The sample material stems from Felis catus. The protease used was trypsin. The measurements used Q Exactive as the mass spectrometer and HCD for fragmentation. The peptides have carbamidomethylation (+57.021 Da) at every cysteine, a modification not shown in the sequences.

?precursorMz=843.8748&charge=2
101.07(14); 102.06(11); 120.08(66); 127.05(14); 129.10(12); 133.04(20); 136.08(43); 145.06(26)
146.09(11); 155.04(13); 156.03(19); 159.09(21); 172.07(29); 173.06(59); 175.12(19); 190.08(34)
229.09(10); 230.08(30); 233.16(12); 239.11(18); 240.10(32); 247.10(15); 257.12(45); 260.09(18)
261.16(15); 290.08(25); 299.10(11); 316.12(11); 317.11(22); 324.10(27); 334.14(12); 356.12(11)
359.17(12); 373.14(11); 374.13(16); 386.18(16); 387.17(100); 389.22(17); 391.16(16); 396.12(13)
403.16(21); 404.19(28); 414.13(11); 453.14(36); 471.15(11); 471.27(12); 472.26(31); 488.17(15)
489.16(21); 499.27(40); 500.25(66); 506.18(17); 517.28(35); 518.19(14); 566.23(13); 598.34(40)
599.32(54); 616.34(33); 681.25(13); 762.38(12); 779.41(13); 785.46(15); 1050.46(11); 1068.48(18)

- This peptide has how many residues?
  15 amino acid residues.

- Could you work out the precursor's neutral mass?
  The expression (m/z − 1.00728) × 2 evaluates to 1685.735 Da.

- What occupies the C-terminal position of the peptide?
  That is glycine (G).

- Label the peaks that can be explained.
  a1 = 101.07; E immonium = 102.06; F immonium = 120.08; GS-H2O internal = 127.05; C(cam) immonium = 133.04; Y immonium = 136.08; GS internal = 145.06; y2-H2O = 172.07; y2-NH3 = 173.06; y2 = 190.08; y3-H2O = 229.09; y3-NH3 = 230.08; FL-CO internal = 233.16; b2-H2O = 239.11; b2-NH3 = 240.10; y3 = 247.10; b2 = 257.12; DGS internal = 260.09; FL internal = 261.16; CE internal = 290.08; y4-H2O = 316.12; y4-NH3 = 317.11; YC internal = 324.10; y4 = 334.14; y5-H2O = 373.14; y5-NH3 = 374.13; b3-H2O = 386.18; b3-NH3 = 387.17; QFL internal = 389.22; y5 = 391.16; CEI internal = 403.16; b3 = 404.19; YCE internal = 453.14; y6-H2O = 488.17; y6-NH3 = 489.16; b4-H2O = 499.27; b4-NH3 = 500.25; y6 = 506.18; b4 = 517.28; CEID internal = 518.19; YCEI internal = 566.23; b5-H2O = 598.34; b5-NH3 = 599.32; b5 = 616.34; b6-NH3 = 762.38; b6 = 779.41; b8-H2O = 1050.46; b8 = 1068.48

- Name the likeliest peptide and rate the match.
    QQFLVYCEIDGSGNG 99%

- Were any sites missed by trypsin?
  It has none.

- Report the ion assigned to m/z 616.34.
  What appears at m/z 616.34 is b5, namely the first 5 residues (QQFLV), charge 1+.

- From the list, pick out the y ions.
  y2, y3, y4, y5 and y6.